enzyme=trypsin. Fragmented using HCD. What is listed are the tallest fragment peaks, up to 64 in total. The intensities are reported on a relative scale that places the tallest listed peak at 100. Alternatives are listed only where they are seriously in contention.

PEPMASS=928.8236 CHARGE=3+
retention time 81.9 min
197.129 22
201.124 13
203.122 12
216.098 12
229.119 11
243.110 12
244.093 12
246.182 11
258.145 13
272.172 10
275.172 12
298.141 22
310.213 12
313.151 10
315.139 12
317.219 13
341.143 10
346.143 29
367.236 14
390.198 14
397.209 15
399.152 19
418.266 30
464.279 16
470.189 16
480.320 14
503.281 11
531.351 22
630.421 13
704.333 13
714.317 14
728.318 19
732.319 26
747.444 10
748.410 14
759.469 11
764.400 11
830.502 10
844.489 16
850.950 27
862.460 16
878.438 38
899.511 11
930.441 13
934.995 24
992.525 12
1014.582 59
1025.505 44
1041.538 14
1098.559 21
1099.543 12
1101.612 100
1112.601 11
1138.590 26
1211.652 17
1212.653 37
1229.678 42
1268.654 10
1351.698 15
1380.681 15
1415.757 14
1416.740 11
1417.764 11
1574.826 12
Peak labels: 246.182 y2 +VK, 317.219 y3 +A, 418.266 y4 +T, 531.351 y5 +I, 630.421 y6 +V, 759.469 y7 +E, 830.502 y8 +A, 464.279 y9^2 +P, 1014.582 y10 +S, 1101.612 y11 +S, 1229.678 y12 +Q, 1415.757 y13 +W, 201.124 b2 +LS, 732.319 b7, 1041.538 b10 +PVI, 1098.559 b11 +G, 1211.652 b12 +L, 1268.654 b13 +G, 1212.653 y12-NH3, 298.141 b3-H2O, 714.317 b7-H2O, 1351.698 b14-H2O, 704.333 a7, 197.129 int(PV), 216.098 int(QS), 229.119 int(VE), 310.213 int(PVI), 367.236 int(PVIG), 397.209 int(PAEV), 480.320 int(PVIGL)
First choice: LSN(+0.98)GVEMPVIGLGTWQSSPAEVITAVK (confidence 0.95)
Molecular formula: C124H202N30O40S | Calculated monoisotopic mass: 2783.4415 Da | Error: +2.7 ppm | Share of listed intensity explained: 54% | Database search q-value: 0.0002 | Precursor neutral mass: 2783.449 Da | Stretches of unproven order: L1-S2, N3-M7, P8-I10, V26-K27